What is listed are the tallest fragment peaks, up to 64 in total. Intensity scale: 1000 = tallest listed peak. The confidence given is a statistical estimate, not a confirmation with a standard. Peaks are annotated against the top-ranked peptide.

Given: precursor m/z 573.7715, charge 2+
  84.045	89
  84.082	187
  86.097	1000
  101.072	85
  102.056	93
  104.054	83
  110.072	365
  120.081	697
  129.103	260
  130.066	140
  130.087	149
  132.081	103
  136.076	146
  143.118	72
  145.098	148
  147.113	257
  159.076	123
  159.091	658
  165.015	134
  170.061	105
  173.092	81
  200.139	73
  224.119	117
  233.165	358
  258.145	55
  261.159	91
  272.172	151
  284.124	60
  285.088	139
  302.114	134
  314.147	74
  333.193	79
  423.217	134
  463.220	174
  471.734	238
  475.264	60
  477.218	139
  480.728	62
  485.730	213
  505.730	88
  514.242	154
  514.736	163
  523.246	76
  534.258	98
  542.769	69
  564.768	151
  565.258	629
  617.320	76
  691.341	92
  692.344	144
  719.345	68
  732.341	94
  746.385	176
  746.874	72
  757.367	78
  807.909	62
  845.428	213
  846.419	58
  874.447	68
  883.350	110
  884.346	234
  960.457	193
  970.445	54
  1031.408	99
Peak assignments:
imm(L/I) 86.10
imm(F) 120.08
imm(W) 159.09
p-17^2 565.26
imm(H) 110.07
b7^2 485.73
y7 845.43
y8 960.46
b8^2 514.24
p-18^2 564.77
b7-17^2 477.22
b2 302.11
y7^2 423.22
y2-18 159.08
y6 732.34
y1-18 102.06
b8-17^2 505.73
y5 617.32
y3 314.15
y8^2 480.73
Peptide: WDLDRFHGT
Conf.: confident, 99%
Modified residues: none
Elemental formula: C52H71N15O15
Monoisotopic mass: 1145.5254 Da
Precursor mass error: +2.6 ppm
Bond coverage: 7 of 8
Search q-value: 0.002
Protein: Carbamoyl-phosphate synthase [ammonia], mitochondrial (Cps1, Q8C196)
Specificity: one end was not made by the enzyme

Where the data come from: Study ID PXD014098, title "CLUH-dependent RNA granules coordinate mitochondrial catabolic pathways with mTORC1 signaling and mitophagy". The biological material was derived from Mus musculus. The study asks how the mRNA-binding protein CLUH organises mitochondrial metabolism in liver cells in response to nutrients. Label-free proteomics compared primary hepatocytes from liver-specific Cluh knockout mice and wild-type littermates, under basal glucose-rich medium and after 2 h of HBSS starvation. The sample: material: primary hepatocytes; genotype: liver-specific Cluh knockout. The enzyme used for digestion was trypsin. These are HCD spectra acquired on Q Exactive.